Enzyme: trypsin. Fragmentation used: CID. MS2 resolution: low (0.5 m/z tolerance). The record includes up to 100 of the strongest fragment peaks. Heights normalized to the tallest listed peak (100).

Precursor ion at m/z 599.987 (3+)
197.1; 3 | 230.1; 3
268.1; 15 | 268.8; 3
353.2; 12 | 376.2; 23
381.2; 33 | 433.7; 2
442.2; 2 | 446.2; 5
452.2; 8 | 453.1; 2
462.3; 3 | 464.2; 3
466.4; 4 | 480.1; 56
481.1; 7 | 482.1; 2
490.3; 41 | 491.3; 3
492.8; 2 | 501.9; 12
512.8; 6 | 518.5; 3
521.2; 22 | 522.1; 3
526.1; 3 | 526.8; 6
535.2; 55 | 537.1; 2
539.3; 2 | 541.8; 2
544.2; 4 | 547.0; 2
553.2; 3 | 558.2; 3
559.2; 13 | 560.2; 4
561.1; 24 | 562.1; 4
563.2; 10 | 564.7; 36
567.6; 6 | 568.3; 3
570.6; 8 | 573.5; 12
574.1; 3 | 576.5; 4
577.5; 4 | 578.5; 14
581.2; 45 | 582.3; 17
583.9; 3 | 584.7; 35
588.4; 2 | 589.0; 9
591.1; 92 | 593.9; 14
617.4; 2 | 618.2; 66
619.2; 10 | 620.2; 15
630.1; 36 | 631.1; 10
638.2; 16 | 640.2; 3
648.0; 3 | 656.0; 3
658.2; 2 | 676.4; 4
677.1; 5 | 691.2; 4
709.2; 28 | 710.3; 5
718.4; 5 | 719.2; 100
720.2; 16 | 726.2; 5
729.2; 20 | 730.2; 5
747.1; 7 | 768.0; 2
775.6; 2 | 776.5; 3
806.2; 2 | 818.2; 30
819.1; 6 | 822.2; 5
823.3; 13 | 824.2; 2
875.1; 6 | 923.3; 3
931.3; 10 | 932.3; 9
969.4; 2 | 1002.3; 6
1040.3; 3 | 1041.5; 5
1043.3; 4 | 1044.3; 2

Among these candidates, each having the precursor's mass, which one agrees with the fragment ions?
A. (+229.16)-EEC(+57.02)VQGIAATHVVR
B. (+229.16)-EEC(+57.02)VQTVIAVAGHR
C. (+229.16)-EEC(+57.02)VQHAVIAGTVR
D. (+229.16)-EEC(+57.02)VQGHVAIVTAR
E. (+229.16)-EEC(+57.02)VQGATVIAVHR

(D)
The counts of b and y ions that match are 10 for A, 10 for B, 9 for C, 20 for D and 11 for E.

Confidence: firm
Fragment annotation:
- b7^2, 535.2
- y6 or b3-H2O, 630.1
- b8^2, 584.7
- b4-H2O or y7, 729.2
- b9^2 or a3, 620.2
- y5, 559.2
- y4, 446.2
- y5 M+1, 560.2